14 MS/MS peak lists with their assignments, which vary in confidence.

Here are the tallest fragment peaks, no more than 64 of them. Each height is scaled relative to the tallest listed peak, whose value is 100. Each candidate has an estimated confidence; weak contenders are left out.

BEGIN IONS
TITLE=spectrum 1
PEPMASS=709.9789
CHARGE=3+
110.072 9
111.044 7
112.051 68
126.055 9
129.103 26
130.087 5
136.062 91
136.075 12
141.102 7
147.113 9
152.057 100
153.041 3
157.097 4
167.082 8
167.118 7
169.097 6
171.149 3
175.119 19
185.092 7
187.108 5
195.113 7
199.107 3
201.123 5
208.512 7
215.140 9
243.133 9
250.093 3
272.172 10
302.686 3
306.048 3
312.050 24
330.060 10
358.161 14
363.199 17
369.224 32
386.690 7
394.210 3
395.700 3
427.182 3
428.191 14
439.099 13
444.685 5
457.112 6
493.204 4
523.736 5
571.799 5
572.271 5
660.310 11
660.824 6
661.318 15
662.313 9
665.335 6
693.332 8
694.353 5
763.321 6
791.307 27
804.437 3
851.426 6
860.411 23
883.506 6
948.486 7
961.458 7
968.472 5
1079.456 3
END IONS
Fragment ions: y1 (175.119) | y2 (272.172) | y3 (369.224) | b8-H3PO4²⁺ (395.700) | b4-H3PO4 (428.191) | b8²⁺ (444.685) | y10²⁺ (523.736) | y12-H3PO4²⁺ (571.799) | y13-H2O²⁺ (660.310) | b7-H3PO4 (693.332) | b7 (791.307) | y10-H3PO4 (948.486)
Ranking:
1. DRSS[Phospho]PPAPPPPPSAGST[Phospho]PPR (confidence 35%)
2. DRSS[Phospho]PPAPPPPPSAGS[Phospho]TPPR (confidence 20%)
3. DRSS[Phospho]PPAPPPPPS[Phospho]AGSTPPR (confidence 10%)
4. DRS[Phospho]SPPAPPPPPSAGST[Phospho]PPR (confidence 10%)
5. something unlisted (confidence 25%)

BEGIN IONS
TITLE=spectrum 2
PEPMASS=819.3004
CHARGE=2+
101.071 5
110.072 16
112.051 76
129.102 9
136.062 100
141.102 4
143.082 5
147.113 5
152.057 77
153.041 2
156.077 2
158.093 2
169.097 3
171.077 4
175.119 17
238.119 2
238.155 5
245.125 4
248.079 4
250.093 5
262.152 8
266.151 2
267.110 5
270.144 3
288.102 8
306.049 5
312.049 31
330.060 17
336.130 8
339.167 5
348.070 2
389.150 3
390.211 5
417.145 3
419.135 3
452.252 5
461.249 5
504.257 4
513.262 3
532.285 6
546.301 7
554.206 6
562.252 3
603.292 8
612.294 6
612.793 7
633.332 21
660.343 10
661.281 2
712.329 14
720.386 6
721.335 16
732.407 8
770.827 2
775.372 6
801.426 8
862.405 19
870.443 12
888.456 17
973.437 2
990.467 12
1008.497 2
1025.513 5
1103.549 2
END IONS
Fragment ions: imm(H) (110.072) | y1-NH3 (158.093) | y1 (175.119) | y2-NH3 (245.125) | y2 (262.152) | b3-H3PO4 (288.102) | b4-H3PO4 (417.145) | y11-H3PO4²⁺ (513.262) | y6 (546.301) | b5-H3PO4 (554.206) | y11²⁺ (562.252) | y7 (633.332) | y13-H3PO4²⁺ (661.281) | y8 (732.407) | y9-H3PO4 (801.426) | y10-H3PO4 (888.456) | y11-H3PO4 (1025.513)
Ranking:
1. SMS[Phospho]EHSS[Phospho]VSGGGLSR (confidence 45%)
2. S[Phospho]MSEHSS[Phospho]VSGGGLSR (confidence 20%)
3. SMS[Phospho]EHS[Phospho]SVSGGGLSR (confidence 15%)
4. something unlisted (confidence 20%)

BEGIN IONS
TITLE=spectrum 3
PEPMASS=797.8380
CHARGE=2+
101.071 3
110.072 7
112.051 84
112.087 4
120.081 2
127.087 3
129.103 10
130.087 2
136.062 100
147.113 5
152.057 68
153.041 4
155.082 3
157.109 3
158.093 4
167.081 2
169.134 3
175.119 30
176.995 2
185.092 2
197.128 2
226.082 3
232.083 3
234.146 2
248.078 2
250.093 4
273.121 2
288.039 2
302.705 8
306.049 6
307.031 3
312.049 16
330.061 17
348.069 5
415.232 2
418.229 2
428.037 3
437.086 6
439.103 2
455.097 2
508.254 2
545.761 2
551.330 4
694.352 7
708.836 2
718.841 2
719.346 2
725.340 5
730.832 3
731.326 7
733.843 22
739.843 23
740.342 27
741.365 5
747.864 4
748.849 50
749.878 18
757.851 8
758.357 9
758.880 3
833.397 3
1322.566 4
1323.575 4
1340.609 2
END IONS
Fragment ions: imm(R-NH3) (112.087) | imm(F) (120.081) | y1-H2O (157.109) | y1-NH3 (158.093) | y1 (175.119) | y2-NH3 (273.121) | y4 (508.254) | b7 (719.346) | precursor-H3PO4²⁺ (748.849) | b8-H2O (758.357) | b9 (833.397) | b14-H3PO4 (1322.566) | b14-H3PO4+i (1323.575) | y14-H3PO4 (1340.609)
Ranking:
1. RGPSTYGGGSS[Phospho]FADR (confidence 45%)
2. RGPSTYGGGS[Phospho]SFADR (confidence 45%)
3. something unlisted (confidence 10%)

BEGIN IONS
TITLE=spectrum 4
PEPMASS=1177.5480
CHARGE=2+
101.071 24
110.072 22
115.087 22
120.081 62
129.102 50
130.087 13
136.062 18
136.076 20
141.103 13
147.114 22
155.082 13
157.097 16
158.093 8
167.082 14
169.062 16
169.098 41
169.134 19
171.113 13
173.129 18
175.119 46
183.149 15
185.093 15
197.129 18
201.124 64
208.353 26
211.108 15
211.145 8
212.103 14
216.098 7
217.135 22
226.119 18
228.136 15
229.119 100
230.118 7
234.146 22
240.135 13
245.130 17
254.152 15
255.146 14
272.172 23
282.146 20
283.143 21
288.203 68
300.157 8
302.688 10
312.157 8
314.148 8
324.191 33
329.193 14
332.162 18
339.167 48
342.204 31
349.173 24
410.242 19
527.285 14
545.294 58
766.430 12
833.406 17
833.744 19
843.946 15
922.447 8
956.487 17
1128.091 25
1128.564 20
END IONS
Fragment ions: imm(H) (110.072) | imm(F) (120.081) | y1-H2O (129.102) | y1-NH3 (130.087) | y1 (147.114) | a2 (201.124) | b2-H2O (211.108) | b2 (229.119) | y2 (234.146) | int PVD (312.157) | b3-H2O (324.191) | int PFS (332.162) | b3 (342.204) | y3 (349.173) | y5-H2O (527.285) | y5 (545.294) | y17-H3PO4²⁺ (922.447) | precursor-H3PO4²⁺ (1128.564)
Ranking:
1. EVLAPFSMSHTNGRTT[Phospho]PVDSK (confidence 60%)
2. EVLAPFSMSHTNGRT[Phospho]TPVDSK (confidence 10%)
3. EVLAPFSMSHT[Phospho]NGRTTPVDSK (confidence 10%)
4. EVLAPFSMS[Phospho]HTNGRTTPVDSK (confidence 5%)
5. something unlisted (confidence 15%)

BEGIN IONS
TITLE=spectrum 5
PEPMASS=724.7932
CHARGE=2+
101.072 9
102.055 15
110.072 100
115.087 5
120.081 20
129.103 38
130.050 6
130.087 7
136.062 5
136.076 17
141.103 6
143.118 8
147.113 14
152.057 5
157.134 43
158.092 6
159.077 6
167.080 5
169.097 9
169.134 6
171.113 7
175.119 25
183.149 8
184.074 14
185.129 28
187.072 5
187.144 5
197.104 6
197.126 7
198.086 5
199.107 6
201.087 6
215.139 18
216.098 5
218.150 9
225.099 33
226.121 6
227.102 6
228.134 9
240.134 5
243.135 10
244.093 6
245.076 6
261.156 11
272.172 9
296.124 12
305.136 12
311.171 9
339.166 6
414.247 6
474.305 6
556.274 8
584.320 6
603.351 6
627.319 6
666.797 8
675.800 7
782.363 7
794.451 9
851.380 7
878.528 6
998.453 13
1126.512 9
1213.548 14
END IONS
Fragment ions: imm(Q) (101.072) | imm(H) (110.072) | imm(F) (120.081) | y1-NH3 (158.092) | y1 (175.119) | a2 (197.104) | b2 (225.099) | precursor-H3PO4²⁺ (675.800) | y7 (782.363) | y8-H3PO4 (851.380) | y9-H3PO4 (998.453) | y10-H3PO4 (1126.512) | y11-H3PO4 (1213.548)
Ranking:
1. HSQFS[Phospho]GSQFMGR (confidence 95%)

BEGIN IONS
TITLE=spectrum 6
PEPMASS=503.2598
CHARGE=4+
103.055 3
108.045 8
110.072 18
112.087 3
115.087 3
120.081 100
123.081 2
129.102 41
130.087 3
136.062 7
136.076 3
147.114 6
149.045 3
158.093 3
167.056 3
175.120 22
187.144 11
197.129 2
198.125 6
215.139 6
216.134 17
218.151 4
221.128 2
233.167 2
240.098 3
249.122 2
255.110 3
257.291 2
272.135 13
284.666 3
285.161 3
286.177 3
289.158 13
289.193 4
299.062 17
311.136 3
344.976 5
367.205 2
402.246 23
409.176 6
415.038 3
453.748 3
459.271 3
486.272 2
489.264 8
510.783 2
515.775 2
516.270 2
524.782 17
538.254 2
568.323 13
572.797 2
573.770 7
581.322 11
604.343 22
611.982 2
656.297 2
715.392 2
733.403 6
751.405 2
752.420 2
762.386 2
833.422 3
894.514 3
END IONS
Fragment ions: imm(H) (110.072) | imm(R-NH3) (112.087) | imm(F) (120.081) | y1-NH3 (158.093) | y1 (175.120) | int TL-CO (187.144) | int TL-H2O (197.129) | b2-H3PO4 (198.125) | int TL (215.139) | int KS (216.134) | int FT-CO (221.128) | int FT (249.122) | y2-NH3 (272.135) | b3-H3PO4 (285.161) | y2 (289.158) | y6-H2O²⁺ (367.205) | y3 (402.246) | b8-H3PO4²⁺ (453.748) | y8-H2O²⁺ (459.271) | y4-NH3 (486.272) | b9-H3PO4²⁺ (489.264) | b10-H3PO4²⁺ (524.782) | b9²⁺ (538.254) | b10²⁺ (573.770) | b11-H3PO4²⁺ (581.322) | y5 (604.343) | y6-H2O (733.403) | y6 (751.405)
Ranking:
1. S[Phospho]KSKVHEQAALFTTLNR (confidence 65%)
2. SKS[Phospho]KVHEQAALFTTLNR (confidence 35%)

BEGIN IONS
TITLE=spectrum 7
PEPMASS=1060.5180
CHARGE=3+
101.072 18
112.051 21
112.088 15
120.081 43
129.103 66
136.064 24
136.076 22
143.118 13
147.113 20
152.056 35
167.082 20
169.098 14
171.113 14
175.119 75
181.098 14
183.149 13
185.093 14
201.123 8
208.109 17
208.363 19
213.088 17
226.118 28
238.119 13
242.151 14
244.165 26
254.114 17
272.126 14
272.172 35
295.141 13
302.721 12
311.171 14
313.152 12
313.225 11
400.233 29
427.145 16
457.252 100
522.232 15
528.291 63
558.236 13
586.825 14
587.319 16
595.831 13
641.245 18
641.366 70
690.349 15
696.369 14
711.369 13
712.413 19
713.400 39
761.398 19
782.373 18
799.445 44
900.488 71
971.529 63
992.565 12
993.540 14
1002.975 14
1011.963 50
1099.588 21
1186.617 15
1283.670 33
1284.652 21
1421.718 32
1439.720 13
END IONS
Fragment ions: imm(Q) (101.072) | imm(R-NH3) (112.088) | int GI-CO (143.118) | int PS-H2O (167.082) | int GI (171.113) | y1 (175.119) | int PS (185.093) | int IS (201.123) | int AGP (226.118) | int IQ (242.151) | int PSQ-H2O (295.141) | int PSQ (313.152) | b3 (313.225) | y4 (400.233) | y5 (457.252) | y6 (528.291) | b12-H3PO4²⁺ (595.831) | y7 (641.366) | b7-NH3 (696.369) | y8 (712.413) | b7 (713.400) | y9 (799.445) | y10 (900.488) | y11 (971.529) | b10-H3PO4 (992.565) | y12 (1099.588) | y13 (1186.617) | y14 (1283.670) | y16-H3PO4 (1439.720)
Ranking:
1. KAIQNGTPLS[Phospho]PTLAGISS[Phospho]PSQATSALAGPGAR (confidence 50%)
2. KAIQNGTPLSPT[Phospho]LAGISS[Phospho]PSQATSALAGPGAR (confidence 20%)
3. KAIQNGTPLS[Phospho]PTLAGIS[Phospho]SPSQATSALAGPGAR (confidence 15%)
4. KAIQNGTPLSPT[Phospho]LAGIS[Phospho]SPSQATSALAGPGAR (confidence 5%)

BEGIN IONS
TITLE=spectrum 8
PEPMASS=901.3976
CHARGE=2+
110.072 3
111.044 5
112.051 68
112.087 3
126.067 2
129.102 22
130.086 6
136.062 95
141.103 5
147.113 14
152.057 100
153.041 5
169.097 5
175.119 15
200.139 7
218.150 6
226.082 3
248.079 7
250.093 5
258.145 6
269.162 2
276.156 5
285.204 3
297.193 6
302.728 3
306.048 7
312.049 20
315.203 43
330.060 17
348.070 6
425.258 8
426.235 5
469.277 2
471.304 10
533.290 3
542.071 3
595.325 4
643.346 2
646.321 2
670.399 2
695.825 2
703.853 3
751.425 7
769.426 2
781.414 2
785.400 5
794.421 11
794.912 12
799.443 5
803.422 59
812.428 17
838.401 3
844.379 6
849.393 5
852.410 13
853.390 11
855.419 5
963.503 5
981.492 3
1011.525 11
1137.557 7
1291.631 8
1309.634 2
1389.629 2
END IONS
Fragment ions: imm(R-NH3) (112.087) | y1-H2O (129.102) | y1-NH3 (130.086) | y1 (147.113) | y2-H2O (200.139) | y2 (218.150) | b2 (285.204) | y3-H2O (297.193) | y3 (315.203) | b4-H3PO4 (425.258) | y4-NH3 (426.235) | y6 (643.346) | y8-NH3 (838.401) | b8-H3PO4 (849.393) | precursor-H3PO4²⁺ (852.410) | y8 (855.419) | b13-H3PO4 (1389.629)
Ranking:
1. RKAS[Phospho]TVGS[Phospho]PDEAQPAK (confidence 45%)
2. RKAST[Phospho]VGS[Phospho]PDEAQPAK (confidence 25%)
3. RKAS[Phospho]T[Phospho]VGSPDEAQPAK (confidence 20%)

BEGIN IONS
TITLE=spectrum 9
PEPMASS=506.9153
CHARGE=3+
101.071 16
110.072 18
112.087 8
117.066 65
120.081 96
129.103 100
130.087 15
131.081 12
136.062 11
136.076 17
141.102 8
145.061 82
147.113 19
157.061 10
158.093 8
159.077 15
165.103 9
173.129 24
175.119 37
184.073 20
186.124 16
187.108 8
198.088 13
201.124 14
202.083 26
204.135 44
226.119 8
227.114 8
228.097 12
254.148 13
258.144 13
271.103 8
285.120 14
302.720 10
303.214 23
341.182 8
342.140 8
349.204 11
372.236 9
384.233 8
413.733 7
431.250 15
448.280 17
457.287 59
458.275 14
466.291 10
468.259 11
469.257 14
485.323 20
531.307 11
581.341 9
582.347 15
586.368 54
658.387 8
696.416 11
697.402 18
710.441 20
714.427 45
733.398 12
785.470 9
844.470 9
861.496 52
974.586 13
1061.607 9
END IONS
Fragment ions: imm(Q) (101.071) | imm(R-NH3) (112.087) | a2 (117.066) | imm(F) (120.081) | y1-H2O (129.103) | y1-NH3 (130.087) | int SA-CO (131.081) | b2 (145.061) | y1 (147.113) | int SA (159.077) | int SL-CO (173.129) | b3-H2O (184.073) | int SL (201.124) | b3 (202.083) | b4-H2O (271.103) | y2 (303.214) | b5-H2O (342.140) | y3-H3PO4 (372.236) | y7-H3PO4²⁺ (431.250) | y4-H3PO4 (485.323) | y9-H3PO4²⁺ (531.307) | y5-H3PO4 (586.368) | y6-H3PO4 (714.427) | y7-H3PO4 (861.496) | y8-H3PO4 (974.586) | y9-H3PO4 (1061.607)
Ranking:
1. SGGSASLFQTLS[Phospho]RK (confidence 98%)

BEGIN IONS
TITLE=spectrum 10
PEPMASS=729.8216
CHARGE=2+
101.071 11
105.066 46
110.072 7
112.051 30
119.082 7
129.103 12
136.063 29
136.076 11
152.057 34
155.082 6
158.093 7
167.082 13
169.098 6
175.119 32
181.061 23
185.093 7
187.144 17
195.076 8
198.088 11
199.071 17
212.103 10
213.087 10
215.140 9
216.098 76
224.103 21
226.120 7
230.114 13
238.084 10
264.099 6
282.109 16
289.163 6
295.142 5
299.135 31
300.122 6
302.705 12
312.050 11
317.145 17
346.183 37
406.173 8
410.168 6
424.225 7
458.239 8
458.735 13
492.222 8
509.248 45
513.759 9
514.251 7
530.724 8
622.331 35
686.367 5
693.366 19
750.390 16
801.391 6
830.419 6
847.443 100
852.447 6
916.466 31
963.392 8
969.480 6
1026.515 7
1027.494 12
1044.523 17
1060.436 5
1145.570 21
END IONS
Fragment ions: imm(Q) (101.071) | imm(Y) (136.076) | int PG (155.082) | y1-NH3 (158.093) | y1 (175.119) | b2-H2O (198.088) | b2-NH3 (199.071) | int QT-H2O (212.103) | b2 (216.098) | int PGA (226.120) | int QT (230.114) | y2 (289.163) | b3-H2O (299.135) | b3-NH3 (300.122) | b3 (317.145) | y3 (346.183) | y8²⁺ (424.225) | y9-H3PO4²⁺ (458.735) | y4-NH3 (492.222) | y4 (509.248) | y5 (622.331) | y6 (693.366) | y7 (750.390) | y8-NH3 (830.419) | y8 (847.443) | y9-H3PO4 (916.466) | y10-H3PO4 (1044.523) | y11-H3PO4 (1145.570)
Ranking:
1. SQTQS[Phospho]PGALYGNR (confidence 99%)

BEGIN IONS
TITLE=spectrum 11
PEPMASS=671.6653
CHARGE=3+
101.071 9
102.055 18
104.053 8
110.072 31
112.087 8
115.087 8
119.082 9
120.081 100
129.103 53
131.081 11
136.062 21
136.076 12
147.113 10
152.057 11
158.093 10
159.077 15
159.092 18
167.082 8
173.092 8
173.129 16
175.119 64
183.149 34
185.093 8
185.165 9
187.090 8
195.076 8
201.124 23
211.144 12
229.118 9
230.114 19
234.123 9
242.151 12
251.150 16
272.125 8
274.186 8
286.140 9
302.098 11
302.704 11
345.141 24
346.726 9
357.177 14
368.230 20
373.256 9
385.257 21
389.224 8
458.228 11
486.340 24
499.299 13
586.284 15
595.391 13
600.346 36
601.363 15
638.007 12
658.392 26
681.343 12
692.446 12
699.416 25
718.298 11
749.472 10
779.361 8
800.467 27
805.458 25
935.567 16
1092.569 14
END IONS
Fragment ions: imm(Q) (101.071) | imm(E) (102.055) | imm(R-NH3) (112.087) | imm(F) (120.081) | b2²⁺ (158.093) | imm(W) (159.092) | y1 (175.119) | y2 (274.186) | int GDL (286.140) | y3 (373.256) | y4 (486.340) | y5 (601.363) | y6 (658.392) | y7 (805.458) | y10 (1092.569)
Ranking:
1. WKQST[Phospho]PISAEFGDLVVR (confidence 65%)
2. WKQS[Phospho]TPISAEFGDLVVR (confidence 35%)

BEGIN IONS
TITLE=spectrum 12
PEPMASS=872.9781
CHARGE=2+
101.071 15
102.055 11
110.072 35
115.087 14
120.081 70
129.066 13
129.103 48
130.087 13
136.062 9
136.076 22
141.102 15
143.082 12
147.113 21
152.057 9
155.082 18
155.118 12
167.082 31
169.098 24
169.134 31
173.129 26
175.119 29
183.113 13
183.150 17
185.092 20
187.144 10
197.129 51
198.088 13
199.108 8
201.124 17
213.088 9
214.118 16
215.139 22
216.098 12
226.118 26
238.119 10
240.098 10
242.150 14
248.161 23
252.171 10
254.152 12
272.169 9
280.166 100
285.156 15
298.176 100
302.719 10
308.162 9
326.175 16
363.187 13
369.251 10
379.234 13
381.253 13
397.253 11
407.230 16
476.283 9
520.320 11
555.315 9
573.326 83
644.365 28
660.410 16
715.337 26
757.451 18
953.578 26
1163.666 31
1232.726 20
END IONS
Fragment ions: y1-H2O (129.103) | y1-NH3 (130.087) | y1 (147.113) | a2 (187.144) | b2-H2O (197.129) | b2 (215.139) | y2 (248.161) | b3-H2O (298.176) | y3 (363.187) | int PVLA (381.253) | y5-H2O (555.315) | y5 (573.326) | y6 (644.365) | y7 (757.451) | y9 (953.578) | y12-H3PO4 (1232.726)
Ranking:
1. LTTVPS[Phospho]LPVLAPLDTK (confidence 60%)
2. LTT[Phospho]VPSLPVLAPLDTK (confidence 35%)

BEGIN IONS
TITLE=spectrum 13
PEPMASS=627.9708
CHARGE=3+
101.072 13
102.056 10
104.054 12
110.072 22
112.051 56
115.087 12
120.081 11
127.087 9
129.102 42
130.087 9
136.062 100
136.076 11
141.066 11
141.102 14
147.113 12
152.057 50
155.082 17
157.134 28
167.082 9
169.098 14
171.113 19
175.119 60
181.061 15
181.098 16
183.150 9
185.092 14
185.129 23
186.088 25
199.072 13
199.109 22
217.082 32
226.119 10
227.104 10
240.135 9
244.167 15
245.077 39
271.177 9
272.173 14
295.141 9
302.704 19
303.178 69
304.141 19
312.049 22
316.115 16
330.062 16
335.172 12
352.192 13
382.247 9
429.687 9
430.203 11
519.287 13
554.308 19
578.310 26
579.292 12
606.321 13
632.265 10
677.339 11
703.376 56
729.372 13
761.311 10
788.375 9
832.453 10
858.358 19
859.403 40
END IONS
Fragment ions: imm(Q) (101.072) | imm(H) (110.072) | b2-H3PO4 (167.082) | y1 (175.119) | b3-H3PO4 (304.141) | y7²⁺ (352.192) | y5 (519.287) | y6 (606.321) | y7 (703.376) | b7-H3PO4 (729.372)
Ranking:
1. S[Phospho]PHPSQLPGPTPSSSAVR (confidence 75%)
2. SPHPS[Phospho]QLPGPTPSSSAVR (confidence 10%)
3. something unlisted (confidence 15%)

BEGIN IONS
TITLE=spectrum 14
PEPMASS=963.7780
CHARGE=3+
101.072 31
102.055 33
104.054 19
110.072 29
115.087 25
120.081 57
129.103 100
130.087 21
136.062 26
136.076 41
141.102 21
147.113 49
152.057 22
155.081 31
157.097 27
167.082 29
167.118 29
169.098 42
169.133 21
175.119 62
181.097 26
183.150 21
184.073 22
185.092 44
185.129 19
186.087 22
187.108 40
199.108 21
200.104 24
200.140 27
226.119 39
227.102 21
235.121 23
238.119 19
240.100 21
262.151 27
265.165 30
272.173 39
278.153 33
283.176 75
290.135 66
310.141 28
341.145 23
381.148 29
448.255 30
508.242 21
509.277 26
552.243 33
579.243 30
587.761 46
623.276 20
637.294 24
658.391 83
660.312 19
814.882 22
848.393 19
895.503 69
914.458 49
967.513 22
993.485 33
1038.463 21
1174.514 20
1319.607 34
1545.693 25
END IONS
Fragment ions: imm(Q) (101.072) | imm(H) (110.072) | y1 (175.119) | int APG (226.119) | y2 (262.151) | y4 (448.255) | b12-H3PO4²⁺ (552.243) | b13-H3PO4²⁺ (587.761) | b14-H3PO4²⁺ (637.294) | y6 (658.391) | b9 (848.393) | y9-H3PO4 (895.503) | y9 (993.485) | b13-H3PO4 (1174.514)
Ranking:
1. DAGDHPAALADS[Phospho]AVLAAAQAPGT[Phospho]PISVSR (confidence 90%)

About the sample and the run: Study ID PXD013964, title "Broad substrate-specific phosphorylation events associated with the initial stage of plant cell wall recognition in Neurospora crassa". organism=Neurospora crassa. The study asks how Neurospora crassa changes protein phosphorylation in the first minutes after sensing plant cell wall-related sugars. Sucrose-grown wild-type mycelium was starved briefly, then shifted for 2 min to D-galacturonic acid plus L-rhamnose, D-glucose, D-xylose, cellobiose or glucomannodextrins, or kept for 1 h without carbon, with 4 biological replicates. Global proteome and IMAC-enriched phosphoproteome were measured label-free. enzyme=trypsin. Instrument used: Q Exactive.